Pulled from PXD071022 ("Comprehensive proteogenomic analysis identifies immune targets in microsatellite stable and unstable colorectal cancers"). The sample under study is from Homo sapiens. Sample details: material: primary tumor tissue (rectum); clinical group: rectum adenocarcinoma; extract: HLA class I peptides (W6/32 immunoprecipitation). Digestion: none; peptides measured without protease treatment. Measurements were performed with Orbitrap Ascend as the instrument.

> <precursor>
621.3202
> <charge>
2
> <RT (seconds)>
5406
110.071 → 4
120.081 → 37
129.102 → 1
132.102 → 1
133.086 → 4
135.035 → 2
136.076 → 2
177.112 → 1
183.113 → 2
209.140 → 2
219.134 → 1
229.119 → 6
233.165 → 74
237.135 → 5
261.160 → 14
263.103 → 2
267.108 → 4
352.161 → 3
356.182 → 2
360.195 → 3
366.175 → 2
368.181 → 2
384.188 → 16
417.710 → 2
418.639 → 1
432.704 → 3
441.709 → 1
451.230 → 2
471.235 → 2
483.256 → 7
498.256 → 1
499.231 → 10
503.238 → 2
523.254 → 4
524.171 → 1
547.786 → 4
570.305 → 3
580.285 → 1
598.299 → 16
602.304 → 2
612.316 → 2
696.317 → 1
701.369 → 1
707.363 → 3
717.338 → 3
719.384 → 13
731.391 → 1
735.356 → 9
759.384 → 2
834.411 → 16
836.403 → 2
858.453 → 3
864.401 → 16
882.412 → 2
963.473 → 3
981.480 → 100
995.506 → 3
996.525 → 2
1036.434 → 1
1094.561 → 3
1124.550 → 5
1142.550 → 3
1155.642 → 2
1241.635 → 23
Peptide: FIFDVHVHEV (99%)
Molecular formula: C60H84N14O15 | Source protein: Plexin-B2 (PLXNB2, O15031) | Residues: 1698-1707 | Taxon: Homo sapiens | Measured neutral mass: 1240.626 Da | Residues whose order the peaks leave open: V5-H6
Assignments: y3 at 384.188 | y4 at 483.256 | y6 at 719.384 | y6^2+ at 360.195 | y7 at 834.411 | y7^2+ at 417.710 | y8 at 981.480 | y9 at 1094.561 | y9^2+ at 547.786 | b2 at 261.160 | b4 at 523.254 | b6 at 759.384 | b7 at 858.453 | b8 at 995.506 | b8^2+ at 498.256 | b9 at 1124.550 | y2-H2O at 229.119 | y3-H2O at 366.175 | y5-H2O at 602.304 | y6-H2O at 701.369 | y8-H2O at 963.473 | a2 at 233.165 | a6 at 731.391 | p-H2O^2+ at 612.316 | p at 1241.635 | int VH-CO at 209.140 | int VH at 237.135 | int FD at 263.103 | int HE at 267.108 | int DVH at 352.161 | int DVHV at 451.230 | int FDVH at 499.231 | int HVHE at 503.238 | imm H at 110.071 | imm F at 120.081